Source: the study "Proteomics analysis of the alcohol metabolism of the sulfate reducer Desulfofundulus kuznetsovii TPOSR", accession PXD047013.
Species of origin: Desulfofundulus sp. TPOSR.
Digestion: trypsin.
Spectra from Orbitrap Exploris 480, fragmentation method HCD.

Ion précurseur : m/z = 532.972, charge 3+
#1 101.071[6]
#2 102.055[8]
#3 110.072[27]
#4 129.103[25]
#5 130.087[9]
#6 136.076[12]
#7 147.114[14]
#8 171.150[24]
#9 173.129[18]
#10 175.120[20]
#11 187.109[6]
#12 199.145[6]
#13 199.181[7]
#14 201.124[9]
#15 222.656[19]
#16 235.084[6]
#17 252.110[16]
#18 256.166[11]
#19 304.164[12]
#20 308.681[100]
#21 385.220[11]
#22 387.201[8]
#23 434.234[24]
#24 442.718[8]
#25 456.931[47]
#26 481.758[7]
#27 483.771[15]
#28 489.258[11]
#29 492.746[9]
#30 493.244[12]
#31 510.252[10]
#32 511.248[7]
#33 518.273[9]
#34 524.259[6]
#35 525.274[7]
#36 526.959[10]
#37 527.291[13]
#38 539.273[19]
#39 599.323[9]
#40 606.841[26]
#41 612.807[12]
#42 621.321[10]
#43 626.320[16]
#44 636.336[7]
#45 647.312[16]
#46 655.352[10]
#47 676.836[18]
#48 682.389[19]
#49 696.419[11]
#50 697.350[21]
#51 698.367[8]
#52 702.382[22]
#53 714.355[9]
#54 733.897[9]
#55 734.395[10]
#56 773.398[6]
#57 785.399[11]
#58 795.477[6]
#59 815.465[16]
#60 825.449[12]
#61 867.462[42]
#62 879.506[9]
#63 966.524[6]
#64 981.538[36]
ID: LDRPTVLADGDRLR
Chance of being right: 90%
Modifications: none; Molecular formula: C67H117N23O22; Calculated mass: 1595.8744 Da; Explained intensity: 39%; Bond coverage: 8 of 13; Precursor neutral mass: 1595.894 Da; Residues the ladder does not order: L1-D2, P4-V6, A8-D9, G10-D11
Peak assignments: y5++ at 308.68; y12+++ at 456.93; b9 at 981.54; y11++ at 606.84; y1 at 175.12; y3++ at 222.66; b6 at 682.39; parent-NH3+++ at 527.29; b3 at 385.22; y7-NH3 at 785.40; parent-H2O+++ at 526.96; y13-NH3++ isotope at 734.40; b12++ at 655.35; a2 at 201.12; y13-NH3++ at 733.90; y6-NH3 at 714.36; y5-NH3 at 599.32; b7 at 795.48